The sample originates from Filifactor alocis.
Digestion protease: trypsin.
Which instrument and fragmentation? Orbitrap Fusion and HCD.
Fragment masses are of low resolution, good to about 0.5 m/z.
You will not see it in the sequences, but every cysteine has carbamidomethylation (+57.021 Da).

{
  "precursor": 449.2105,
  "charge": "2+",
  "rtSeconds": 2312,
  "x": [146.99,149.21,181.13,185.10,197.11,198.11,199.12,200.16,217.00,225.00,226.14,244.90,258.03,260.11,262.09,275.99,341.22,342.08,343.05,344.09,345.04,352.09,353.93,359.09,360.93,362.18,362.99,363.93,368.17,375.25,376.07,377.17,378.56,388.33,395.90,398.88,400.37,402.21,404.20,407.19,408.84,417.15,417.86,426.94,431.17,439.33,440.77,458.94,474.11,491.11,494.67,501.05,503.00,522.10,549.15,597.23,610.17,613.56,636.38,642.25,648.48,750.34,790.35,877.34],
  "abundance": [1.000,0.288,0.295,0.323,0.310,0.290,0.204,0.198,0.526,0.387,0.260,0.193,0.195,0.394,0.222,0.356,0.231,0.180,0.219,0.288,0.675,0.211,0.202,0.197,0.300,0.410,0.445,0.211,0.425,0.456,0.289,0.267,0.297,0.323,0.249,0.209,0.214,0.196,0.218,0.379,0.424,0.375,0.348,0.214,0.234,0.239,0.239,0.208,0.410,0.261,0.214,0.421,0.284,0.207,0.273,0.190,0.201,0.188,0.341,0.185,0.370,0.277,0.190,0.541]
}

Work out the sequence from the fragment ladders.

The precursor ion (m/z 449.2105, charge 2+) has a neutral mass of 896.406 Da.

The y series is read from the C-terminus and starts from water plus a proton (19.018):
y1 146.99: +127.97 = K/Q
y2 260.11: +113.12 = L/I
y3 407.19: +147.08 = F
y4 522.10: +114.91 = D
y5 636.38: +114.28 = N
y6 750.34: +113.96 = N
Delta mass, final y ion to intact peptide (MH+): 147.07 = perhaps F, or M(+15.99)

Take a proton (1.007) as the start and read the b series from the N-terminus:
b2 262.09: +261.08 = a mass that would fit C(+57.02) + T, or F + N, or M(+15.99) + N
b4 491.11: +229.02 = a mass that would fit D + N, or K/Q + T
Mass difference, last b ion to MH+ minus H2O: 388.29 = a gap (residues unknown)

Together the steps give <147.07>NNDFL(K/Q), with each open stretch written as its mass. L is written for L/I.

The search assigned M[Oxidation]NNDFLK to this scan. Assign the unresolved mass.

Gap 147.07 -> M[Oxidation] (147.035)
Whole peptide: calculated 896.406 Da, measured 896.406.

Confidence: 99%
Ion assignments:
| m/z | ion |
|---|---|
| 146.99 | y1 |
| 260.11 | y2 |
| 407.19 | y3 |
| 522.10 | y4 |
| 636.38 | y5 |
| 750.34 | y6 |
| 262.09 | b2 |
| 491.11 | b4 |
| 244.90 | b2-17 |
| 359.09 | b3-17 |